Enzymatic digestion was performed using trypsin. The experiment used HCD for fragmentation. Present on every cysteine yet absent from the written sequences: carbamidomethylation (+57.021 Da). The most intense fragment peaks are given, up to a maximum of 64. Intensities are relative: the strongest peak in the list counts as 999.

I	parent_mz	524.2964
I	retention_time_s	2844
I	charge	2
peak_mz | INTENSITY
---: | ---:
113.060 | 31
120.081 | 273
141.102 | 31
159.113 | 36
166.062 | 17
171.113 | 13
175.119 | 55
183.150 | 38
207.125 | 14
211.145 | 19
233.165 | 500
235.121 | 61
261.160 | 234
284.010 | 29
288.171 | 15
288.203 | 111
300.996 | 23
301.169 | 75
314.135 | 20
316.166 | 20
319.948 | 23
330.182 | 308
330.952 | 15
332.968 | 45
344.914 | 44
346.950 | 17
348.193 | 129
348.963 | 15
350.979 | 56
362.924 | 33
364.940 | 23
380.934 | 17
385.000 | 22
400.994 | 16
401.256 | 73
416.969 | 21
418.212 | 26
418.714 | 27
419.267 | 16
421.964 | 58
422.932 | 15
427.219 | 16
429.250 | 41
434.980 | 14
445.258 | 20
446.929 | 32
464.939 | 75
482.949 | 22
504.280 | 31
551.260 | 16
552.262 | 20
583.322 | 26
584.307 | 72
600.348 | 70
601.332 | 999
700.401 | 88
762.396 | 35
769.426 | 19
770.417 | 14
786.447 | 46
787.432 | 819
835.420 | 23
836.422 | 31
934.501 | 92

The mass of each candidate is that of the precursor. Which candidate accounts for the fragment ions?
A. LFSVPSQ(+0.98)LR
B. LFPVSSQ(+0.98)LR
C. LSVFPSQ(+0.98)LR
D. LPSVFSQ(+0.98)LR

Option A: LFSVPSQ(+0.98)LR. Matched b and y ions: 10 for A, 6 for B, 6 for C and 5 for D.

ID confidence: 99%
Peak labels: y(1) 175.119; y(2) 288.203; y(4) 504.280; y(5) 601.332; y(5)^2+ 301.169; y(6) 700.401; y(7) 787.432; y(8) 934.501; b(2) 261.160; b(3) 348.193; y(5)-18 583.322; y(5)-17 584.307; y(7)-18 769.426; b(3)-18 330.182; b(4)-18 429.250; a(2) 233.165; internal PSQ(+0.98) 314.135; internal PSQ(+0.98)L 427.219; imm. F 120.081